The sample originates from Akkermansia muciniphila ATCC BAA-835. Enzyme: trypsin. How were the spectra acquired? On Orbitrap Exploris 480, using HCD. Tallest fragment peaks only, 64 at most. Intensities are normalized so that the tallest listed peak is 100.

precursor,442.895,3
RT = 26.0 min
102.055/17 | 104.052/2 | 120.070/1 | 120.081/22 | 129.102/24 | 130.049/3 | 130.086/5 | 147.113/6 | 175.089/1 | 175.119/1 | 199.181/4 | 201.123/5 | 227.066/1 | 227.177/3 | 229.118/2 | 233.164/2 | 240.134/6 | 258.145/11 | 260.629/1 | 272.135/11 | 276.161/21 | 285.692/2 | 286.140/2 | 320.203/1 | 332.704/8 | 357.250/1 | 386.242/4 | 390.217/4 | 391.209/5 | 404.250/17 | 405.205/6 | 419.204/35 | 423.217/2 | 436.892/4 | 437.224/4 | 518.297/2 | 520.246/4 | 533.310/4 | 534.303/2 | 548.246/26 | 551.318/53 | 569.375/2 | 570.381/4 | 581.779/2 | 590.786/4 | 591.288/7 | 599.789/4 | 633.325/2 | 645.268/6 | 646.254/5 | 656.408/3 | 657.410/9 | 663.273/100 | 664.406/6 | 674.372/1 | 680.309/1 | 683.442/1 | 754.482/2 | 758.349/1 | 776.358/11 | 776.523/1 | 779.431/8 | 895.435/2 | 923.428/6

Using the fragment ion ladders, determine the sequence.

The neutral mass of the precursor (m/z 442.895, 3+) is 1325.663 Da.

Stepping through the y ions from the C-terminus, beginning from water plus a proton (19.018):
y1 147.113: +128.095 = K
y3 404.250: +257.137 = a gap that could be E + K, or R + T
y4 551.318: +147.068 = F
y5 664.406: +113.088 = L/I
y6 779.431: +115.025 = D
Remainder from the last y ion to MH+: 547.24 = a stretch that the mass alone does not identify

Series: b; read from: N-terminus; start: a proton (1.007):
b2 272.135: +271.128 = a gap that could be D + R
b3 419.204: +147.069 = F
b4 548.246: +129.042 = E
b5 663.273: +115.027 = D
b6 776.358: +113.085 = L/I
b7 923.428: +147.070 = F
The last b ion falls 385.23 short of MH+ minus water, which corresponds to a stretch that the mass alone does not identify

From these steps alone: {271.128}FEDLF{257.137}K. L stands for leucine or isoleucine, which have the same mass.

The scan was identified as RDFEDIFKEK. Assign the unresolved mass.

271.128 Da is RD, whose residues add up to 271.128.
257.137 Da is KE, whose residues add up to 257.138.
The whole peptide comes to 1325.662 Da, against 1325.663 measured.

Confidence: confident, 99%
Matched peaks: 102.055 = Imm-E, 120.081 = Imm-F, 129.102 = y1-H2O+, 130.086 = y1-NH3+, 147.113 = y1+, 201.123 = internal DI-CO, 229.118 = internal DI, 258.145 = y2-H2O+, 272.135 = b2+, 332.704 = y5++, 386.242 = y3-H2O+, 390.217 = y6++, 391.209 = a3+, 404.250 = y3+, 419.204 = b3+, 436.892 = precursor-H2O+++, 437.224 = precursor-NH3+++, 518.297 = internal IFKE, 533.310 = y4-H2O+, 548.246 = b4+, 551.318 = y4+, 581.779 = b9-H2O++, 590.786 = b9++, 645.268 = b5-H2O+, 663.273 = b5+, 664.406 = y5+, 758.349 = b6-H2O+, 776.358 = b6+, 779.431 = y6+, 895.435 = a7+, 923.428 = b7+